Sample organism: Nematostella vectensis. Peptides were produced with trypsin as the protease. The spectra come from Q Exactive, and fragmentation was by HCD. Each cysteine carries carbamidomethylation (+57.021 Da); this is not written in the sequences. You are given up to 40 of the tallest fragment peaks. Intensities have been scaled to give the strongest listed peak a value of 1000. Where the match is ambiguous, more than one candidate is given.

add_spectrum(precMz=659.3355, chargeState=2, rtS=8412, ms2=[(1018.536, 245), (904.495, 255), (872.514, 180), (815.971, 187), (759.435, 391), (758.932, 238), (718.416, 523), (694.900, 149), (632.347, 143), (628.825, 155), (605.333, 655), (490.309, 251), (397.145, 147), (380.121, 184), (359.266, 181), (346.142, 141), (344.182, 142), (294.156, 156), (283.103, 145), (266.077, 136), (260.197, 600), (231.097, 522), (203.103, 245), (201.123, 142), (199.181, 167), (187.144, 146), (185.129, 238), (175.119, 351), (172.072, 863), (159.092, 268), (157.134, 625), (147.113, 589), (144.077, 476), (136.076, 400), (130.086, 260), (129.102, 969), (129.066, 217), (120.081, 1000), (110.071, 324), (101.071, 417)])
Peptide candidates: {"(+43.01)-QQNWIDMVLK": "85%"}
Theoretical neutral mass: 1316.6547 Da; Error: +1.3 ppm; Bond coverage: 9 of 9; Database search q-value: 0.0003; Taxon: Nematostella vectensis; Measured neutral mass: 1316.656 Da
Labelled peaks: 147.113 y1 +K | 260.197 y2 +L | 359.266 y3 +V | 490.309 y4 +M | 605.333 y5 +D | 718.416 y6 +I | 904.495 y7 +W | 1018.536 y8 +N | 172.072 b1 +(+43.01)-Q | 129.102 y1-H2O | 130.086 y1-NH3 | 283.103 b2-NH3 | 397.145 b3-NH3 | 144.077 a1 | 346.142 int DMV | 101.071 immonium Q | 159.092 immonium W